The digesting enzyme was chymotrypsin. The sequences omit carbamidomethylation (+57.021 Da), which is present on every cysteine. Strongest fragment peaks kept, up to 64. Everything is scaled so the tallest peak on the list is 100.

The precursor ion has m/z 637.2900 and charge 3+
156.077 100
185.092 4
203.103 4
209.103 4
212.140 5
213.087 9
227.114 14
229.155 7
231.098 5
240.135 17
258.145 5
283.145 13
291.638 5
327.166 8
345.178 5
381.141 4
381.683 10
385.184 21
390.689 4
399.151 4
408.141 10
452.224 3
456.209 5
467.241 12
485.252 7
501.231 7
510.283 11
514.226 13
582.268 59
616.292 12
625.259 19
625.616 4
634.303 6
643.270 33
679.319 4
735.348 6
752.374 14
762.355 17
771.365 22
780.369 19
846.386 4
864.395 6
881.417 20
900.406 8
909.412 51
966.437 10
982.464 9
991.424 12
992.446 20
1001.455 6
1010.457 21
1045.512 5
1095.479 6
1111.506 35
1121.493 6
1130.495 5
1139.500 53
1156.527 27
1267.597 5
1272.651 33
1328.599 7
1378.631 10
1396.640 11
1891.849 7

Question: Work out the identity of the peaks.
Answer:
156.077 y_1
185.092 DP-CO internal
203.103 TE-CO internal
209.103 y_2-H2O
213.087 DP internal
227.114 y_2
231.098 TE internal
240.135 EK-H2O internal
258.145 EK internal
283.145 a_2
291.638 b_4++
381.683 b_6-H2O++
385.184 y_4
390.689 b_6++
467.241 b_3
501.231 y_9++
514.226 y_5
582.268 b_4
625.259 y_6-H2O
634.303 b_10++
643.270 y_6
679.319 b_5
752.374 a_6
762.355 b_6-H2O
771.365 y_7
780.369 b_6
881.417 a_7
900.406 y_8
909.412 b_7
982.464 a_8
992.446 b_8-H2O
1001.455 y_9
1010.457 b_8
1111.506 a_9
1121.493 b_9-H2O
1130.495 y_10
1139.500 b_9
1267.597 b_10
1328.599 y_12
1378.631 b_11-H2O
1396.640 b_11

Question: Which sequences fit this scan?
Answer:
1. FYRDPTETEKEETGAH (99%)

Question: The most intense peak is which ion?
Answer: The signal at m/z 156.077 corresponds to y_1, namely the last residue (H), charge 1+.

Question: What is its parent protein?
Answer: Small ribosomal subunit protein uS2 (rps-0, P46769), residues 208 to 223.